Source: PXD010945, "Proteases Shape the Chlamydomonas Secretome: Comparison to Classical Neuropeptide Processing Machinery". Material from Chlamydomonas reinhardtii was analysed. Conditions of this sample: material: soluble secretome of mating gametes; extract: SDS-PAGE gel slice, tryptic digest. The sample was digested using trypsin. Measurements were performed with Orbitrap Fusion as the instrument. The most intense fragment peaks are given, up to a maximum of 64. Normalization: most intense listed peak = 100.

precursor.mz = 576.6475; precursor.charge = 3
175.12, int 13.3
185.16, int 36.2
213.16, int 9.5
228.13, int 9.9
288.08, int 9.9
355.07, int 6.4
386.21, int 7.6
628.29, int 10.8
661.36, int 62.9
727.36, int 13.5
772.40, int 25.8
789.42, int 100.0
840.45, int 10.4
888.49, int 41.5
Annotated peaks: y1 (175.12) | y6 (661.36) | y7 (789.42) | y8 (888.49) | b2 (213.16) | b7 (727.36) | b8 (840.45) | y7-NH3 (772.40) | y7-H2O(2+) (386.21) | a2 (185.16) | int LN (228.13) | int DGD (288.08)
Assignment: LVDGDLNIVQSNTIAR (probable, 90%)
Modified residues: none; Molecular formula: C73H126N22O26; Calculated mass: 1726.9214 Da; Bonds covered: 6 of 15; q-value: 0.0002; Taxon: Chlamydomonas reinhardtii; Measured neutral mass: 1726.921 Da; Order not shown by the fragments: L1-V2, D3-N7, S11-A15